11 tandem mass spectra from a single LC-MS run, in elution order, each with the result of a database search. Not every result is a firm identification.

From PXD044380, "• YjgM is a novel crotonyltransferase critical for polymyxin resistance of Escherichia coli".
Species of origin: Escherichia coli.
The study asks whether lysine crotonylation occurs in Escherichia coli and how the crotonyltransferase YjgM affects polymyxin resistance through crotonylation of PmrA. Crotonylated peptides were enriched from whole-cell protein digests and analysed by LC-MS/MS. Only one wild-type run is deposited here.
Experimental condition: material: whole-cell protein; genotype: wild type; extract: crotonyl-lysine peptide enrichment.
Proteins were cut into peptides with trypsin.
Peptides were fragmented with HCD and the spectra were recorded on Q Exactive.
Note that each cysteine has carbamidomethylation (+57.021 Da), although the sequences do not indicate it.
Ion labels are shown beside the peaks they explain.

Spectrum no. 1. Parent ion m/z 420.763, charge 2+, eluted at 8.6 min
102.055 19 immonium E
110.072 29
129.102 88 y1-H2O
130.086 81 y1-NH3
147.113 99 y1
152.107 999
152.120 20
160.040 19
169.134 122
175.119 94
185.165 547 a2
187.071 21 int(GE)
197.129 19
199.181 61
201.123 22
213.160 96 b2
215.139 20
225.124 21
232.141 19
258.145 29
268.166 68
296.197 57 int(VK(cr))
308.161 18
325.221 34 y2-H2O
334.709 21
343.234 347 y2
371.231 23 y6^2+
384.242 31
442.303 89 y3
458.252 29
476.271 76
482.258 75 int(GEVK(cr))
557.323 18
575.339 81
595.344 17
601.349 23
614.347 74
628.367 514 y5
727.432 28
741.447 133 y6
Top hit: VLGEVK(cr)K (0.90)
PTMs: crotonylation on K6
Intensity explained: 53%
Bonds covered: 5 of 6

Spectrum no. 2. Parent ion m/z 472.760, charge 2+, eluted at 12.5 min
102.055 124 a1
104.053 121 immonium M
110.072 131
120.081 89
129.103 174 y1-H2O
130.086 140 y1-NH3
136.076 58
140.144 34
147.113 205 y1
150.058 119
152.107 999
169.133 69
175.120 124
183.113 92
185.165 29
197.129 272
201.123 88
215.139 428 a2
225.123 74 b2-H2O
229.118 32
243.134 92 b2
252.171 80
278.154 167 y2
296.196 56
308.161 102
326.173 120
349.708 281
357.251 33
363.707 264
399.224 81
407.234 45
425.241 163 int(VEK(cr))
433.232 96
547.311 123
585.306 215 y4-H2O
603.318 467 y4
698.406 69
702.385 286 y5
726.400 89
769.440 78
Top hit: ELVEK(cr)MK (0.75)

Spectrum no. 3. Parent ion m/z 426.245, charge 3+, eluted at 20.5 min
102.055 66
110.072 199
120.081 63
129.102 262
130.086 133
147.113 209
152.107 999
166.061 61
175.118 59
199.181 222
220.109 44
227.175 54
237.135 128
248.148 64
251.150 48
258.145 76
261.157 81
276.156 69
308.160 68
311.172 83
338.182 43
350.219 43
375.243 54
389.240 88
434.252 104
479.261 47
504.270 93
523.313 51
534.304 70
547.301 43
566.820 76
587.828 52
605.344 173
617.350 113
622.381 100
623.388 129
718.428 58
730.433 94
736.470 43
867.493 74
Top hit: unassigned

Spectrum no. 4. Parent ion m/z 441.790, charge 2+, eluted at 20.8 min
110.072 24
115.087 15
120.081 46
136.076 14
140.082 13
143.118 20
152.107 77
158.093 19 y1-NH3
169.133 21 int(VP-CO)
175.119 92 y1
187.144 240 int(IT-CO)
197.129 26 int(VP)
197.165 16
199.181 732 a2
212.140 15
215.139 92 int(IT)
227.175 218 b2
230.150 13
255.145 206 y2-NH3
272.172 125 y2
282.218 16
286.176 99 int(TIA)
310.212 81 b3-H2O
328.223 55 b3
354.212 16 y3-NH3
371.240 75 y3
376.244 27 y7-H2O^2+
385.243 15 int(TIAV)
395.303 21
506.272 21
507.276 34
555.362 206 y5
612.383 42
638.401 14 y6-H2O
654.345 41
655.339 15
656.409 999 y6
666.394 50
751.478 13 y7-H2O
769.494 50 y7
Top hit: LITIAVPR (0.95)
PTMs: none
Intensity explained: 87%
Bonds covered: 6 of 7

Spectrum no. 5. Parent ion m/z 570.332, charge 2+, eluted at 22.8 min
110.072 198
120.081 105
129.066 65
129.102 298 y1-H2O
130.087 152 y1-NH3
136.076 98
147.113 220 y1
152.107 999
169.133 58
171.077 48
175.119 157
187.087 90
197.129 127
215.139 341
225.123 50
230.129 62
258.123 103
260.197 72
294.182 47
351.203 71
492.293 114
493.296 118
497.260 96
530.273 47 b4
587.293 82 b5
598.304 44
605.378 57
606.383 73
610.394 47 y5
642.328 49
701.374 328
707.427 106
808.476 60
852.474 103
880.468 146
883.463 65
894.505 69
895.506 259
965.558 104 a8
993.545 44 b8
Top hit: (ac)-M(ox)RAIGK(cr)LPK (0.20); alternatively M(ox)KTIRYALK (0.05)

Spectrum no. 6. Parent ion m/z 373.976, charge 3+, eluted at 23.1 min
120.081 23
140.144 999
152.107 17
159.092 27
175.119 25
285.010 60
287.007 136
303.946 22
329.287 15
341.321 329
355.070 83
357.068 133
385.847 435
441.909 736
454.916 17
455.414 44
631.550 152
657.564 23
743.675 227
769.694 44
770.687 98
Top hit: not identified

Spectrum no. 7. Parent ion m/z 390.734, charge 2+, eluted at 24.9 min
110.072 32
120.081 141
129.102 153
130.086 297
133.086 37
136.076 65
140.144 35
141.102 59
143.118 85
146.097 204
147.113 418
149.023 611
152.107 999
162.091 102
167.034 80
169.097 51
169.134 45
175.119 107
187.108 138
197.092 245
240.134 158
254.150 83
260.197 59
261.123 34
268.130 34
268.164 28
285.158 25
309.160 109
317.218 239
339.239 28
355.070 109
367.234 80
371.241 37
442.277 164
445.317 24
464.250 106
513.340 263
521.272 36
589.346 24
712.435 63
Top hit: no peptide assigned

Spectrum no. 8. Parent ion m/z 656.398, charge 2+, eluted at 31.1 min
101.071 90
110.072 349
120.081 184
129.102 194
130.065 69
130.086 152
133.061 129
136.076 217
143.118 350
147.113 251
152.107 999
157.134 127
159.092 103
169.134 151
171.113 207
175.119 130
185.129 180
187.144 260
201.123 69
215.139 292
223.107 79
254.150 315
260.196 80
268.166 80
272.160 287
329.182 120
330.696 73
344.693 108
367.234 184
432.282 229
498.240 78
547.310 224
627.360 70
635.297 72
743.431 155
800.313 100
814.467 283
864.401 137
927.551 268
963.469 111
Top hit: no reliable match

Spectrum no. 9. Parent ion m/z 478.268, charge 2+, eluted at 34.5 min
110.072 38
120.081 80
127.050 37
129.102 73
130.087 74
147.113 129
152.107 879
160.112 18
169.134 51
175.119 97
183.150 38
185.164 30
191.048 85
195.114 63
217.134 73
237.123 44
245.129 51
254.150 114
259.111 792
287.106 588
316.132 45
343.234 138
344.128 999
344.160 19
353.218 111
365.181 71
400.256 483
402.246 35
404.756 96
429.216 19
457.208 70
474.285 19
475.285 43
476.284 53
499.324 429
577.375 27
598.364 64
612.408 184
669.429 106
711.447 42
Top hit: no peptide assigned

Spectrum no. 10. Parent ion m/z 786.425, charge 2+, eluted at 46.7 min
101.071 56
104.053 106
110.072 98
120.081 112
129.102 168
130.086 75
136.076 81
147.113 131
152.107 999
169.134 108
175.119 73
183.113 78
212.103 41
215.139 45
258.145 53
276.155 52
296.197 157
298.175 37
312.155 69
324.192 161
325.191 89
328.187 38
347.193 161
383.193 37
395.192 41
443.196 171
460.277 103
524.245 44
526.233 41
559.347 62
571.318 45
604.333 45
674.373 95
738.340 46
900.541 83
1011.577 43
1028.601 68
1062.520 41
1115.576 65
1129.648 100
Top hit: none found

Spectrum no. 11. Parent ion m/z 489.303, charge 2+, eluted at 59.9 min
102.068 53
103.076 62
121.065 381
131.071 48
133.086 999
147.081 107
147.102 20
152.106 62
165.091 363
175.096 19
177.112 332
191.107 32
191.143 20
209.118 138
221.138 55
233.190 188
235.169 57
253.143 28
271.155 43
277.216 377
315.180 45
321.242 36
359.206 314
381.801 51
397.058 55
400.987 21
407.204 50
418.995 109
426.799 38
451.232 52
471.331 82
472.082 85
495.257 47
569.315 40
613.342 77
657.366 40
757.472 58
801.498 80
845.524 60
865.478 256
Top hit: no reliable match